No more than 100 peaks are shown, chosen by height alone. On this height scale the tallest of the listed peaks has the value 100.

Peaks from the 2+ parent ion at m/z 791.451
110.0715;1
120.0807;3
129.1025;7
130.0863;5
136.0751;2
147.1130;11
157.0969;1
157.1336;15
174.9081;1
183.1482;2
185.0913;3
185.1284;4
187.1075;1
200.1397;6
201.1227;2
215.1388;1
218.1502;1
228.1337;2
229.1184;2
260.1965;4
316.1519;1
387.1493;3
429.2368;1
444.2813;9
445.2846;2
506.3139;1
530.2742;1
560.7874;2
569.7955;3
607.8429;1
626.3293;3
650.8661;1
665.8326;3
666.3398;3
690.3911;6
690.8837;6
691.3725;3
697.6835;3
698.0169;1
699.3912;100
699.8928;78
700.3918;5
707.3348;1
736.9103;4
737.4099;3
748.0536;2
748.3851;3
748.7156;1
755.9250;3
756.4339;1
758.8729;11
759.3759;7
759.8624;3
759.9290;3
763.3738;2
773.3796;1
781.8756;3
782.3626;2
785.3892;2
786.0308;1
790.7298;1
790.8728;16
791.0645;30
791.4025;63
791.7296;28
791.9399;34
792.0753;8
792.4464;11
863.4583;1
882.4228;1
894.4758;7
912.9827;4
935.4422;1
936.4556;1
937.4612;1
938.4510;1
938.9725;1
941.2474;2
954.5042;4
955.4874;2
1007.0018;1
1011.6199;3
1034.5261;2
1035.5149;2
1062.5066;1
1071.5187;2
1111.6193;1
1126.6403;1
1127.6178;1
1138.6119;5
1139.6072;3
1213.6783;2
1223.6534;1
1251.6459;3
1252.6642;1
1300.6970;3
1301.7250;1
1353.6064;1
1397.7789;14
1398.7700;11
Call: AIPSSDQIRVAPSLK [99%]
Formula: C69H120N20O22
Matched intensity: 46%
From protein: Protein ERGIC-53 (LMAN1, P49257)
Species: Homo sapiens
Order not fixed by the main ion series: Q7-A11, P12-S13
Peak labels: 147.11 y1, 260.20 y2, 444.28 y4, 1011.62 y9, 506.31 y9^2, 1126.64 y10, 1213.68 y11, 1300.70 y12, 650.87 y12^2, 1397.78 y13, 699.39 y13^2, 755.93 y14^2, 185.13 b2, 1138.61 b11, 129.10 y1-H2O, 130.09 y1-NH3, 690.39 y13-H2O^2, 690.88 y13-NH3^2, 157.13 a2, 157.10 internal PS-CO, 185.09 internal PS, 201.12 internal SL, 387.15 internal PSSD, 445.28 y4 13C, 699.89 y13^2 13C, 700.39 y13^2 13C2, 1139.61 b11 13C

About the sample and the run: The specimen is from Homo sapiens. Conditions of this sample: method: Q Exactive, LC-MS/MS. The method of fragmentation was HCD.